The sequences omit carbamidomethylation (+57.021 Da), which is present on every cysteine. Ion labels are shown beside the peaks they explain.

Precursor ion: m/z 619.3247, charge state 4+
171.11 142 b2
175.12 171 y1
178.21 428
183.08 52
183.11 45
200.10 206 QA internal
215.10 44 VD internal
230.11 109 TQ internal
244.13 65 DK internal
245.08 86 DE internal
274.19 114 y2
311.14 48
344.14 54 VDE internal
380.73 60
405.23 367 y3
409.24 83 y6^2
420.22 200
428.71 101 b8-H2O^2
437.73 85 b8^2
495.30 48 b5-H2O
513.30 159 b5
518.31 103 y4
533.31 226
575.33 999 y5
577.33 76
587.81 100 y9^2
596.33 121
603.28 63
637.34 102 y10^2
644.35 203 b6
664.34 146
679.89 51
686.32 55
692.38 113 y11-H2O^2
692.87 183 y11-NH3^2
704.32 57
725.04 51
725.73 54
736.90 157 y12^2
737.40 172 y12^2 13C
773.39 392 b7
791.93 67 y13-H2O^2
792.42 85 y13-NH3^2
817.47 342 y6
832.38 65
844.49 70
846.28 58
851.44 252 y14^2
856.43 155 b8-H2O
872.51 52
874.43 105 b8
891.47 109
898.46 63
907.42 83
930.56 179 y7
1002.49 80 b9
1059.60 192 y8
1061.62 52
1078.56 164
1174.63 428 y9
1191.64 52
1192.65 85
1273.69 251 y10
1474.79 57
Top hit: GLDKVMETQAQVDELK(gg)GIMVR
Posterior probability: 99%
Modified residues: a diglycine remnant of ubiquitin on K16 | Error: +1.1 ppm | Intensity explained: 71% | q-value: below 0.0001 | Protein match: Vesicle-associated membrane protein 7 (VAMP7, P51809) | Residues: 122-142 | Stretches of unproven order: G1-L2, D3-V5, A10-Q11

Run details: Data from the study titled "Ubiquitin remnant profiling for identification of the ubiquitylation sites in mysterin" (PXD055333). The sample was taken from Homo sapiens. Sample details: strain: HEK293T; material: cells; genotype: mysterin RING finger and ATPase mutant (H4014N/K2426A/K2775A) overexpression; extract: K-ε-GG ubiquitin remnant peptide enrichment. Cleaved with trypsin. Instrument: Orbitrap Fusion Lumos (fragmentation by HCD).